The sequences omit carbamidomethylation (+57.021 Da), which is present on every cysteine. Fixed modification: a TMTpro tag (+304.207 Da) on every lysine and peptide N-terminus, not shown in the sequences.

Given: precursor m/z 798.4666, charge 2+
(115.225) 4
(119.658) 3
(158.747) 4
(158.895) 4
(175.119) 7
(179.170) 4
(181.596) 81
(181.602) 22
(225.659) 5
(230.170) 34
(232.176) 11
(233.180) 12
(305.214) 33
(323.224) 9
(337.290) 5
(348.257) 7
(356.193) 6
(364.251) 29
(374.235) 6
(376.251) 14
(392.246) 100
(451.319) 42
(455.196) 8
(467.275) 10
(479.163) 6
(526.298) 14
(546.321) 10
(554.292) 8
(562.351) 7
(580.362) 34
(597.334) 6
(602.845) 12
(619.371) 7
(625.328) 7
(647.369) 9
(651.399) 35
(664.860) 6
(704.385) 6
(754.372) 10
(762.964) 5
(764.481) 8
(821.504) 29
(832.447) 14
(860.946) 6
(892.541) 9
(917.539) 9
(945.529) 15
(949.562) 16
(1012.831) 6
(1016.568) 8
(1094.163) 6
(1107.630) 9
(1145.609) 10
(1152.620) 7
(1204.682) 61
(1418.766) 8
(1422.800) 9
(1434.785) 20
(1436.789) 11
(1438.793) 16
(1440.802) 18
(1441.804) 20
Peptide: SPGTGAGLAEK, firm, 99%
Molecular formula: C57[13C]14H120N14[15N]4O22
Calculated monoisotopic mass: 1594.9176 Da
Precursor mass error: +0.7 ppm
Share of listed intensity explained: 53%
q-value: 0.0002
From protein: Gap junction beta-1 protein (Gjb1, P28230)
Position in protein: 266-276
Fragment matches:
392.25 b1
1204.68 y10
451.32 y1
651.40 y3
580.36 y2
305.21 intact tag
364.25 a1
821.50 y5
949.56 y7
945.53 b8
832.45 b7
602.85 y10++
1145.61 b10
546.32 b3
1107.63 y9
917.54 a8
892.54 y6
647.37 b4
764.48 y4
1016.57 b9
619.37 a4
562.35 y2-H2O
704.39 b5

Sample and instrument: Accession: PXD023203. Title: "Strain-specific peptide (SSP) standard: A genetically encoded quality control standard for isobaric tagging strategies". Source organism: Mus musculus. Sample conditions: material: liver; mixed channels: liver from 8 mouse strains (129S1/SvImJ, A/J, C57BL/6J, CAST/EiJ, NOD/ShiLtJ, NZO/HlLtJ, PWK/PhJ, WSB/EiJ). The protein sample was treated with trypsin for digestion. Spectra were acquired by HCD fragmentation; the instrument was Orbitrap Eclipse.